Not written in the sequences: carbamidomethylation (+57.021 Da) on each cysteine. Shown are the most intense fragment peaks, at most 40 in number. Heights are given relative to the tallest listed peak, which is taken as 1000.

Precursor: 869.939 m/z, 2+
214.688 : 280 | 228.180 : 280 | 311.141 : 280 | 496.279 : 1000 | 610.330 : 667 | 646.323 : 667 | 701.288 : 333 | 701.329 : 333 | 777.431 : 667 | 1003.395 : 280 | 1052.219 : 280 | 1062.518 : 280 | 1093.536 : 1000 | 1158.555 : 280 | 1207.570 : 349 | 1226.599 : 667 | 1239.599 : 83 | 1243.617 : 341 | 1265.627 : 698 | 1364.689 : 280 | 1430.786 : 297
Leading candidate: SSSLVTANSDPIAPSHR
P(correct): 0.90
Molecular formula: C72H119N23O27
Intensity explained: 39%
Cleavages seen: 5 of 16
Residues the ladder does not order: S1-L4, T6-A7, N8-D10, P11-A13, P14-R17
What each peak is: 777.431: y7, 1093.536: y10, 1265.627: y12, 1364.689: y13, 1243.617: b13, 1226.599: b13-NH3

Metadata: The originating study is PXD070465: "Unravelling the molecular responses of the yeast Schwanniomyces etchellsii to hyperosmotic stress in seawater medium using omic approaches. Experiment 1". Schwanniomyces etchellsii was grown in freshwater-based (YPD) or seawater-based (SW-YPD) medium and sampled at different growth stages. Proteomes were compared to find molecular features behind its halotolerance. Sample conditions: organism: Schwanniomyces etchellsii; strain: CECT 11406; material: yeast cells. Digestion was done with trypsin. MS instrument: TripleTOF 6600+.